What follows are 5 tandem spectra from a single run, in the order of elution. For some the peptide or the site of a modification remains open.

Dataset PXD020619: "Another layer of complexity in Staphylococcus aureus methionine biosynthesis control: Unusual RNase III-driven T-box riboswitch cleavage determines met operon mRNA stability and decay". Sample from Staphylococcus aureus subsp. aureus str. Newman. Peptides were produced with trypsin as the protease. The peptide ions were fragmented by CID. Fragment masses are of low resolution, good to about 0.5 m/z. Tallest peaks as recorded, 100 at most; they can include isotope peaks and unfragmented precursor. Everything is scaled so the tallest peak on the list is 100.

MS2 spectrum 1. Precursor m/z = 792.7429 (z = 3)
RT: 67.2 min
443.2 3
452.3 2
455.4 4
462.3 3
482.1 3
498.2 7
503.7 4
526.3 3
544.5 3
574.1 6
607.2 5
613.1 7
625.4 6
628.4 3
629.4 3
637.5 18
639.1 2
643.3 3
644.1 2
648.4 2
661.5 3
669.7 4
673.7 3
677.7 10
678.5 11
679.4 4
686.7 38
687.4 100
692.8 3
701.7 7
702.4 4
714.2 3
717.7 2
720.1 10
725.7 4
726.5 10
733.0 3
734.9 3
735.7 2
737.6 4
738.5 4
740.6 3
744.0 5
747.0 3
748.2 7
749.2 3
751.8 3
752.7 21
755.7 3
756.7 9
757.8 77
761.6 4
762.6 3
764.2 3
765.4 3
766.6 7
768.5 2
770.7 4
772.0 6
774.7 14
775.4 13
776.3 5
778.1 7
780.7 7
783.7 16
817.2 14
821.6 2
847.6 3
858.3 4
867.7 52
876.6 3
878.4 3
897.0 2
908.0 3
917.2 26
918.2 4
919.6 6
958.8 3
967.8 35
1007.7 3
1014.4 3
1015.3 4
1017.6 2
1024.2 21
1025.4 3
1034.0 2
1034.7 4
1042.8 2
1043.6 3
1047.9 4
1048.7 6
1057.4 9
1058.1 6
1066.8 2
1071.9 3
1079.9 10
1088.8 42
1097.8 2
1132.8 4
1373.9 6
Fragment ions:
mz,ion
637.5,y13^2+
752.7,y15^2+ +TE
817.2,y16^2+ +E
867.7,y17^2+ +T
917.2,y18^2+ +V
967.8,y19^2+ +T
1024.2,y20^2+ +L
1088.8,y21^2+ +E
443.2,b4
643.3,b6 +TV
720.1,y21-H2O^3+
726.5,b7-H2O or y21^3+
1079.9,y21-H2O^2+ or y21-NH3^2+
First choice: TVELTVTETEPGIK(cam)GDTATGATK (prob. 40%); or TVELTVTETEPGIKGD(cam)TATGATK (prob. 25%)

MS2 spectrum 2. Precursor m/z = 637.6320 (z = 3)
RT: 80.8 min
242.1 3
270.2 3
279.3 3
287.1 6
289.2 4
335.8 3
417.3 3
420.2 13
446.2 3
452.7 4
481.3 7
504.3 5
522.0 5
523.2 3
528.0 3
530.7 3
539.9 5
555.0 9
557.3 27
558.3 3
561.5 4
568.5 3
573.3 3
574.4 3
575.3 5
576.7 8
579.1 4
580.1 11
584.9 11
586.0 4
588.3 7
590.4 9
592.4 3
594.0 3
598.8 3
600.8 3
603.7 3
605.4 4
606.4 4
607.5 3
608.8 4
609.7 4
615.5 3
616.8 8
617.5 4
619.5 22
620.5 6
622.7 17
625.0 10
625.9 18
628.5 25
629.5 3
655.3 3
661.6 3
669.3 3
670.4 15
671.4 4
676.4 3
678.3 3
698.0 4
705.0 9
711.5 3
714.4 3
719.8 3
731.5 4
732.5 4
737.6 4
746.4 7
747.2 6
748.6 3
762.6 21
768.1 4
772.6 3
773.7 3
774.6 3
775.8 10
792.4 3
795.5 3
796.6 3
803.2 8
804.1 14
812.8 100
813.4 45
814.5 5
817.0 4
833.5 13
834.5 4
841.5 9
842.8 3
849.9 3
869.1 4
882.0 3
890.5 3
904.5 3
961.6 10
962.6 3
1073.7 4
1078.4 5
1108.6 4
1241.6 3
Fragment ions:
mz,ion
289.2,y3 +GGR
420.2,y4 +M
557.3,y5 +H
670.4,y6 +L
833.5,y7 +Y
904.5,y8 +A
961.6,y9 +G
1108.6,y10 +F
555.0,y10^2+
590.4,y11^2+ +A
705.0,y13^2+ +ND
762.6,y14^2+ +D
812.8,y15^2+ +T
584.9,y16^3+ +K
287.1,b2 +(cam)-TK
1078.4,b10
1241.6,b11 +Y
804.1,y15-H2O^2+
558.3,y5 iso1
671.4,y6 iso1
834.5,y7 iso1
962.6,y9 iso1
First choice: (cam)-TKTDNDAFGAYLHMGGR (prob. 60%); or TK(cam)TDNDAFGAYLHMGGR (prob. 15%)

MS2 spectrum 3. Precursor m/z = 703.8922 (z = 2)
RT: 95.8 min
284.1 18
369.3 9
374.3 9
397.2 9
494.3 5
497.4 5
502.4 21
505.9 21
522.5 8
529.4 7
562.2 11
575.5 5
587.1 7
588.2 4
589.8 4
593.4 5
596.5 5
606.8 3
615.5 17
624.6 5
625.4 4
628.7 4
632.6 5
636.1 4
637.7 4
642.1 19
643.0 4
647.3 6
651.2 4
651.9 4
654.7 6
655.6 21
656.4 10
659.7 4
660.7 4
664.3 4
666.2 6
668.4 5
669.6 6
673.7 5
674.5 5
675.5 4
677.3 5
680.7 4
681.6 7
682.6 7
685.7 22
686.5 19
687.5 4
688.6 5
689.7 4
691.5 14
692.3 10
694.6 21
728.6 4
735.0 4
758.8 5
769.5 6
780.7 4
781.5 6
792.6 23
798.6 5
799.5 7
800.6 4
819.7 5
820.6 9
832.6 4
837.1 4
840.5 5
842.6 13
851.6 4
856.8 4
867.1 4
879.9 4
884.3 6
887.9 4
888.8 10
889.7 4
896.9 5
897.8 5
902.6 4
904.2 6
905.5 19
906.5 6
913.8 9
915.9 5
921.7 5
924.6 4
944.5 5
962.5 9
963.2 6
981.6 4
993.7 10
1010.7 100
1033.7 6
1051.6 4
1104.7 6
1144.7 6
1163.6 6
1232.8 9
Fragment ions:
mz,ion
374.3,y3 +AQR
502.4,y4 +Q
615.5,y5 +I
728.6,y6 +L
842.6,y7 +N
913.8,y8 +A
1010.7,y9 +P
505.9,y9^2+
655.6,y12^2+ +ADL
284.1,b3 +(+26)-AAD
397.2,b4 +L
494.3,b5 +P
792.6,b8 +ANL
905.5,b9 +I
1033.7,b10 +Q
1104.7,b11 +A
1232.8,b12 +Q
993.7,y9-NH3
369.3,a4
906.5,b9 iso1
First choice: (+26)-AADLPANLIQAQR (prob. 80%)

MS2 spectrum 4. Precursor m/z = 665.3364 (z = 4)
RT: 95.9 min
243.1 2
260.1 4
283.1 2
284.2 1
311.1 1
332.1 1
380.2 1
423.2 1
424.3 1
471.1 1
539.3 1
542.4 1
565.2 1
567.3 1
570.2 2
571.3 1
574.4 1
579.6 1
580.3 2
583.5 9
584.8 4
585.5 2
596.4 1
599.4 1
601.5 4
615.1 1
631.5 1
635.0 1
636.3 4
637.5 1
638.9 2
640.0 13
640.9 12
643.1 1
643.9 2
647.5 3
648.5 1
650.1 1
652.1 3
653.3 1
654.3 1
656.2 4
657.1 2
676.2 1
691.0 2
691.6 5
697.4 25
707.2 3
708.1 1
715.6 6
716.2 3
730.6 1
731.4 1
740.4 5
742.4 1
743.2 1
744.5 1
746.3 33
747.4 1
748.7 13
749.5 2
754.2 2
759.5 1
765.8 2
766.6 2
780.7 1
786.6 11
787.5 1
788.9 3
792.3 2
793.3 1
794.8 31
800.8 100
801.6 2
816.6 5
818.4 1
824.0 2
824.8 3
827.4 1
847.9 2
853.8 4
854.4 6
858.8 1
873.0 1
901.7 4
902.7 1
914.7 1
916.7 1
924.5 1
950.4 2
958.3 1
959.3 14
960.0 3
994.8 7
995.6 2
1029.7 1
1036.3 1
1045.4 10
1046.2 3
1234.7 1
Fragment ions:
mz,ion
583.5,y9^2+
816.6,y13^2+
901.7,y15^2+ +GI
601.5,y15^3+
959.3,y16^2+ +N(deam)
640.0,y16^3+
994.8,y17^2+ +A
1045.4,y18^2+ +T
746.3,y19^3+ +F
800.8,y20^3+ +Y
260.1,b2 +VC(cam)
748.7,b19^3+
697.4,y11^2+ or y18^3+
794.8,y20-H2O^3+ or y20-NH3^3+
First choice: VC(cam)YFTAN(deam)GITHIDYKDTELLKR (prob. 90%)
Modifications: carbamidomethylation on C2 and deamidation on N7
Formula: C119H184N30O37S
Mass error: +0.2 ppm
Taxon: Staphylococcus aureus
Order not fixed by the main ion series: V1-C2, G8-I9, T10-D13, Y14-L19, L20-R22

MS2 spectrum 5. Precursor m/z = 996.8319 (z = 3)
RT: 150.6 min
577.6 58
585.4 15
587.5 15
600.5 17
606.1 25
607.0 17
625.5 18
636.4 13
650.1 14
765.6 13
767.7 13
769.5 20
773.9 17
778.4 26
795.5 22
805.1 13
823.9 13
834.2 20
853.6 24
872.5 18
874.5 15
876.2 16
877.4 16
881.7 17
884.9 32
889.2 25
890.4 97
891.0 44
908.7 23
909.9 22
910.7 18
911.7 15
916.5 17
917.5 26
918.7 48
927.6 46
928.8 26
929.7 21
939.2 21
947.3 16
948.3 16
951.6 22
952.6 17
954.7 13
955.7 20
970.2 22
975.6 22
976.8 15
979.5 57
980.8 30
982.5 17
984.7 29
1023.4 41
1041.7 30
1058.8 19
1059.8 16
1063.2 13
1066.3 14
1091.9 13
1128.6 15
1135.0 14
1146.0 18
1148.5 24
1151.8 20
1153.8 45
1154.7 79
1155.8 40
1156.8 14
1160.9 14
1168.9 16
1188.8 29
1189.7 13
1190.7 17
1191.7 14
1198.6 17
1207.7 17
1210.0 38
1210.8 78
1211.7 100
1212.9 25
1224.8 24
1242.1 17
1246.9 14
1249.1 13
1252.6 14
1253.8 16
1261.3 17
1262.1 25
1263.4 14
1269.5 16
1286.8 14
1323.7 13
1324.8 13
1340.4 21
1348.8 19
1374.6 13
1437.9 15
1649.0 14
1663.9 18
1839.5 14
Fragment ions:
mz,ion
927.6,y7
1153.8,y9 +PE
577.6,y9^2+
1210.8,y10 +G
606.1,y10^2+
1323.7,y11 +L
1437.9,y12 +N
984.7,b8
1041.7,b9 +G
1188.8,b10 +F
890.4,b15^2+
918.7,b16^2+ +G
767.7,b13-H2O^2+
928.8,y7 iso1
1189.7,b10 iso1
1324.8,y11 iso1
First choice: (+26)-VLKEMEDLGFTDFNLGPEPEFFLFK (prob. 30%)